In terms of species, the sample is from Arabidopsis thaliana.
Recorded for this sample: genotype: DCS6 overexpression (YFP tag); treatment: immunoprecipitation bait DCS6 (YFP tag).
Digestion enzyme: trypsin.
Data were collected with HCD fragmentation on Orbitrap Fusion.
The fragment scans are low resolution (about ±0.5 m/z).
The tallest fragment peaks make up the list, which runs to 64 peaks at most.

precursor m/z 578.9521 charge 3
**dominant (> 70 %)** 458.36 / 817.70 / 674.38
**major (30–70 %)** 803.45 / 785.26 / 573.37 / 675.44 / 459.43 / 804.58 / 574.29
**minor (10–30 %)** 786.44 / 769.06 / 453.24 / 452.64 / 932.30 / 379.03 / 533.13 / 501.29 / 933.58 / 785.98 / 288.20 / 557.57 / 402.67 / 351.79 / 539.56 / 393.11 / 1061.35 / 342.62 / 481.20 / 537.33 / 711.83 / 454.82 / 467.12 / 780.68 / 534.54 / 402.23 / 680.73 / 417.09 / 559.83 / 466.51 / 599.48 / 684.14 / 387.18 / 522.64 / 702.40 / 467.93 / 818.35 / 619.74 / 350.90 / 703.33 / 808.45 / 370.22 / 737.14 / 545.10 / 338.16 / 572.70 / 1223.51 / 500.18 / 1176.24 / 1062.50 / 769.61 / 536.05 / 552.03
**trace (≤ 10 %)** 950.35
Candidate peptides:
1. TPDREWFETDAVLR [confident, 99%]
Calculated mass: 1733.8373 Da
Error: -1.6 ppm
Matched intensity: 49%
Bond coverage: 10 of 13
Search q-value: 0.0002
Stretches of unproven order: R4-W6, L13-R14
Peak identities: 288.20: y2, 387.18: y3, 458.36: y4, 573.37: y5, 674.38: y6, 803.45: y7, 402.67: y7^2+, 711.83: y11^2+, 769.06: y12^2+, 817.70: y13^2+, 785.26: b6, 370.22: y3-17, 453.24: b4-17, 459.43: y4 isotope, 675.44: y6 isotope, 804.58: y7 isotope